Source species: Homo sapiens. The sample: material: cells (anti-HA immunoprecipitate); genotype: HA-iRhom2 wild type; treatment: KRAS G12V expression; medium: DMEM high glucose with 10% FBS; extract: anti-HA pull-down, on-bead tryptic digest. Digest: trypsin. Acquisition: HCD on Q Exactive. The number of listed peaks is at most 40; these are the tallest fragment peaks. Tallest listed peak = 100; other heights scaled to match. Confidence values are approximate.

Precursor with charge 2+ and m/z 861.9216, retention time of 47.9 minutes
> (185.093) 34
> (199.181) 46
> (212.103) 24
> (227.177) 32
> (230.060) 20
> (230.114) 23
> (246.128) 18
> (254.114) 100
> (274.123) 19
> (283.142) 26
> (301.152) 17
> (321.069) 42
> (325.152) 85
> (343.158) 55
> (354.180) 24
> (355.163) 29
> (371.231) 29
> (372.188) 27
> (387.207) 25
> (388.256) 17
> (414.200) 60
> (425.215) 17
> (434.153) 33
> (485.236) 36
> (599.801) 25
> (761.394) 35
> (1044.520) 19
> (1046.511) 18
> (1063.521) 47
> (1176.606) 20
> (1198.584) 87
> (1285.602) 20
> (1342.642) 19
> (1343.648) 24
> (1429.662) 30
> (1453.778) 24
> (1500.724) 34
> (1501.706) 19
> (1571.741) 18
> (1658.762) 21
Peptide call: ILC[+57.0215]C[+57.0215]ISC[+57.0215]NSNIQIK
Match probability: 90%
Competing matches: none close
Mods: carbamidomethylation on C3, carbamidomethylation on C4 and carbamidomethylation on C7; Calculated monoisotopic mass: 1721.8263 Da; Explained intensity: 17%; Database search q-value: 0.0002; From protein: Nuclear pore complex protein Nup205 (NUP205, Q92621); Organism: Homo sapiens; Observed mass: 1721.829 Da
Fragment ions:
388.256	y(3)
1063.521	y(9)
1176.606	y(10)
227.177	b(2)
387.207	b(3)
371.231	y(3)-17
199.181	a(2)